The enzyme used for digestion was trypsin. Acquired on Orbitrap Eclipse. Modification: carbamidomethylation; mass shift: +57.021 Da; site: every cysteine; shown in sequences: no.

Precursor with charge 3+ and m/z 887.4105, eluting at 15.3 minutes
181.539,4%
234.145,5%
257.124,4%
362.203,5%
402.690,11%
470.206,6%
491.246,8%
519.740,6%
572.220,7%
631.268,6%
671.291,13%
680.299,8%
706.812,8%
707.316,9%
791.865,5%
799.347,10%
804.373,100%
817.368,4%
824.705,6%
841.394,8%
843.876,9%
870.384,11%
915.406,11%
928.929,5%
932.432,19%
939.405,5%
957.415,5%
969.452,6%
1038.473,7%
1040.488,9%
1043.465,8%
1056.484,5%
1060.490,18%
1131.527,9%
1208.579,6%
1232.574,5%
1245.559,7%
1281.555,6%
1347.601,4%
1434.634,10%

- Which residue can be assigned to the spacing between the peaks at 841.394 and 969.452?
  The observed gap, 128.058, agrees with the residue mass of glutamine (Q), 128.059.

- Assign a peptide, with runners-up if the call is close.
  AVPETEDVQASVSDTAQQPSEEQSK
Reliability: 0.99
Other candidates: none

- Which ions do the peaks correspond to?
  804.37 y7, 932.43 y8, 1060.49 y9, 671.29 int PETEDV, 915.41 y8-NH3, 402.69 y7^2, 1434.63 y13, 1131.53 y10, 1040.49 b10, 707.32 y6, 1043.47 y9-NH3, 841.39 b8, 491.25 y4, 1245.56 y23^2, 572.22 int PETED, 969.45 b9, 1208.58 b12-H2O, 234.15 y2, 1232.57 y11, 362.20 y3, 1347.60 y12, 257.12 int QQ

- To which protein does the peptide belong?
  AN1-type zinc finger protein 6 (ZFAND6, Q6FIF0), residues 113 to 137.